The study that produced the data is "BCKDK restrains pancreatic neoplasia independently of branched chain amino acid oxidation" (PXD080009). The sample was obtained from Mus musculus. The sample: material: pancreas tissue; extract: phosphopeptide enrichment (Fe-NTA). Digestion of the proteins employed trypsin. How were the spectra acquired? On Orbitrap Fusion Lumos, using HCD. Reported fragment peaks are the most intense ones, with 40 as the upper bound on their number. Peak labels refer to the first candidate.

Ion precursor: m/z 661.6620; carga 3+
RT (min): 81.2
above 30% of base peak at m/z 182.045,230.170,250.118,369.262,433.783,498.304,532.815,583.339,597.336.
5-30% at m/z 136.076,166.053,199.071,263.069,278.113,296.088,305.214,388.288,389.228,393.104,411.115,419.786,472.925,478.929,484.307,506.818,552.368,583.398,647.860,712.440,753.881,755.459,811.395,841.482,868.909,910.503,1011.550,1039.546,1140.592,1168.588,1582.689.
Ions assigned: 552.368 = y2, 755.459 = y8++, 305.214 = whole tag
Top candidate: [+42.0106]-S[+79.9663]S[+79.9663]PPEGK[+304.2071]LETK[+304.2071]
How sure: low, 55%
Next best: something unlisted (low, 45%)
Neutral mass: 1981.964 Da